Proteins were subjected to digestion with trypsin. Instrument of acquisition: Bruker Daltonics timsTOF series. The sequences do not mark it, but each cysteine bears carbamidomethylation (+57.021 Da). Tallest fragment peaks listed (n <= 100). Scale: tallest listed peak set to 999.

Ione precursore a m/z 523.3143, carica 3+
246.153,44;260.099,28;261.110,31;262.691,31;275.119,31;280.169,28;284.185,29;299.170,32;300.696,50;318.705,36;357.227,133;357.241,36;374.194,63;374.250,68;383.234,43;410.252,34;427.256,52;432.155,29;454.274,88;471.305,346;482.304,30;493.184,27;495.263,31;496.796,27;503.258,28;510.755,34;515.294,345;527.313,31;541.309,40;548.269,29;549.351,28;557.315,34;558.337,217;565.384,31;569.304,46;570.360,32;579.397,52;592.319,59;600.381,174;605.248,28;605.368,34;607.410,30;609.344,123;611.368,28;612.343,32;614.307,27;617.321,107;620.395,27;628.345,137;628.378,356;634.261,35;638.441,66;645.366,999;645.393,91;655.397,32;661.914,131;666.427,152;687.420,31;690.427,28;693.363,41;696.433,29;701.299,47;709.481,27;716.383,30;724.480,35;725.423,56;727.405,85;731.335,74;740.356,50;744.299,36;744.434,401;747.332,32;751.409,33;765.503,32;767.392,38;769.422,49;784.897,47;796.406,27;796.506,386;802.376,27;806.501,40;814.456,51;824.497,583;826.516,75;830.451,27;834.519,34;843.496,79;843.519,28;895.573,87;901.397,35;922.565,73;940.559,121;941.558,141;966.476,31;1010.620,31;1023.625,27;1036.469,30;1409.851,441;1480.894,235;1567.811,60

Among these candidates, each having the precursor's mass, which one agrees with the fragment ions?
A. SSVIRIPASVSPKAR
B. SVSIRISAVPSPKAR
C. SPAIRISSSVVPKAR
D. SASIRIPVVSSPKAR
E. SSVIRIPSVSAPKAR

(D)
Totals of matched b and y ions: 7 for A, 6 for B, 6 for C, 16 for D and 4 for E.

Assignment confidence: very high
Fragment assignments:
  246.153 y2
  357.227 y3-NH3
  374.250 y3
  454.274 y4-NH3
  471.305 y4
  496.796 b10-H2O++
  515.294 b5
  541.309 y5-NH3
  558.337 y5
  600.381 a6
  605.368 y11++
  628.345 y6-NH3
  628.378 b6
  645.366 y6
  661.914 y12++
  696.433 y13-H2O++
  725.423 b7
  727.405 y7-NH3
  744.434 y7
  796.506 a8
  806.501 b8-H2O
  824.497 b8
  843.496 y8
  922.565 y9-H2O
  940.559 y9
  941.558 y9 13C
  1409.851 y13
  1480.894 y14